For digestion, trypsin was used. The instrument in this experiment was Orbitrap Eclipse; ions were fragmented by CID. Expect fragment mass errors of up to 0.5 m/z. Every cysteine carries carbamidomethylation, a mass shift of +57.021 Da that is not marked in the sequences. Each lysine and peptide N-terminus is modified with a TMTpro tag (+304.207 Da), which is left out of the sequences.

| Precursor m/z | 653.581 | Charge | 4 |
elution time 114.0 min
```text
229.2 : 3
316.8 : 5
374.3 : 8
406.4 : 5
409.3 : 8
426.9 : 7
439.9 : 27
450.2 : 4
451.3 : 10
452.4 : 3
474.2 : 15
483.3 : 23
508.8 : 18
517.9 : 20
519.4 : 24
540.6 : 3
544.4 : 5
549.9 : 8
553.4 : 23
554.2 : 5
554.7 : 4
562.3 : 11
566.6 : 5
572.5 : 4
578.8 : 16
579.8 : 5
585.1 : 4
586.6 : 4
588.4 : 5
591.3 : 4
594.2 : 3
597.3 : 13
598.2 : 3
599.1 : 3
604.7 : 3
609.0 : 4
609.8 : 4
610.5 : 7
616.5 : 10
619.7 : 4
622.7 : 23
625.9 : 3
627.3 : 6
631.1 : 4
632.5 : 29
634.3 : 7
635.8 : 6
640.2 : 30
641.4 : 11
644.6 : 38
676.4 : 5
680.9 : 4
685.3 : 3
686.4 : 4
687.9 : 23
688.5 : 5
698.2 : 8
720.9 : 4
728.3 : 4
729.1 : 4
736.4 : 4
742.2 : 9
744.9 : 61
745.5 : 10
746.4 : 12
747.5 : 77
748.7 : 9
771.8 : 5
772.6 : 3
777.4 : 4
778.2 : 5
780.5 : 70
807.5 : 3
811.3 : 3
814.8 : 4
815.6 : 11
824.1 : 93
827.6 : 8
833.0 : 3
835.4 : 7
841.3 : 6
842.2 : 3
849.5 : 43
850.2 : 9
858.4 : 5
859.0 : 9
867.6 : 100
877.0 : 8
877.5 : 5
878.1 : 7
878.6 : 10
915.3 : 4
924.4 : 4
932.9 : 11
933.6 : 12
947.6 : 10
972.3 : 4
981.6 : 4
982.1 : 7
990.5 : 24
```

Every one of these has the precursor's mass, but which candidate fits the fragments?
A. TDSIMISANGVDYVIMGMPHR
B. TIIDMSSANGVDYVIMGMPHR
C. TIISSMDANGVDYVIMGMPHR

Answer: B (TIIDMSSANGVDYVIMGMPHR).

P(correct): 99%
What each peak is: b1+ at 406.4; y3+ at 409.3; b2+ at 519.4; y15+++ at 549.9; y5+ at 597.3; y5+ isotope at 598.2; y17+++ at 622.7; b3+ at 632.5; y12++ at 687.9; y6+ at 728.3; y13++ at 744.9; b4+ at 747.5; b4+ isotope at 748.7; y14++ at 780.5; y15++ at 824.1; y16++ at 867.6; b5+ at 878.6; y17++ at 932.9; b6-H2O+ at 947.6; y18++ at 990.5